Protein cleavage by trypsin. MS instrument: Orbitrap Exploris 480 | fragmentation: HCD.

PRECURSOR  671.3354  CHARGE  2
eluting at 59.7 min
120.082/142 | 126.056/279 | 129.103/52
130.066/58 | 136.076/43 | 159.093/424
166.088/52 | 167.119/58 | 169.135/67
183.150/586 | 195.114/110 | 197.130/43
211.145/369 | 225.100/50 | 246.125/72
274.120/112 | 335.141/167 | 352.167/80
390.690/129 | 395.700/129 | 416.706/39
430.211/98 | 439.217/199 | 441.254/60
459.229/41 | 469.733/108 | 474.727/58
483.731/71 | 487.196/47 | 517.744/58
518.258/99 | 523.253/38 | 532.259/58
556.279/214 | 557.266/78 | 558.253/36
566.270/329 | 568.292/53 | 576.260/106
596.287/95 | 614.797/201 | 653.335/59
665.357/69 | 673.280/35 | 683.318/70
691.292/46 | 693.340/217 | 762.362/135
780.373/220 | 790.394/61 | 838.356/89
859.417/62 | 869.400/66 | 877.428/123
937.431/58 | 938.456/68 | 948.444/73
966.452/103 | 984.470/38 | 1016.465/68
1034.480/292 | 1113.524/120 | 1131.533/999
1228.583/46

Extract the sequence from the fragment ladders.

The uncharged mass of the precursor at m/z 671.3354 (2+) is 1340.656 Da.

y series (read from the C-terminus; start 19.018, water plus a proton):
y1 166.088: +147.070 = F
y2 352.167: +186.079 = W
y4 576.260: +224.093 = a gap consistent with H + S
y5 691.292: +115.032 = D
y6 838.356: +147.064 = F
y7 937.431: +99.075 = V
y8 1034.480: +97.049 = P
y9 1131.533: +97.053 = P
y10 1228.583: +97.050 = P
Intact peptide (MH+) less the final y ion: 113.08 = L/I

Partial sequence: LPPPVFD(224.093 Da)WF. L is written for L/I.

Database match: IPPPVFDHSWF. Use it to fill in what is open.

HS weighs 224.091, for the gap of 224.093.
The whole peptide comes to 1340.655 Da, against 1340.656 measured.

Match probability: 99%
Peak identities:
m/z 120.082: Imm-F
m/z 159.093: Imm-W
m/z 166.088: y1
m/z 167.119: int. PP-CO
m/z 169.135: int. PV-CO
m/z 183.150: a2
m/z 195.114: int. PP
m/z 197.130: int. PV
m/z 211.145: b2
m/z 225.100: int. HS
m/z 246.125: int. SW-CO
m/z 274.120: int. SW
m/z 352.167: y2
m/z 441.254: int. PPVF
m/z 459.229: int. PVFD
m/z 487.196: int. FDHS
m/z 517.744: y8++
m/z 556.279: int. PPVFD
m/z 557.266: y9-H2O++
m/z 558.253: y4-H2O
m/z 566.270: y9++
m/z 576.260: y4
m/z 596.287: int. PVFDH
m/z 614.797: y10++
m/z 653.335: int. PPPVFD
m/z 673.280: y5-H2O
m/z 683.318: int. PVFDHS
m/z 691.292: y5
m/z 693.340: int. PPVFDH
m/z 838.356: y6
m/z 937.431: y7
m/z 1016.465: y8-H2O
m/z 1034.480: y8
m/z 1113.524: y9-H2O
m/z 1131.533: y9
m/z 1228.583: y10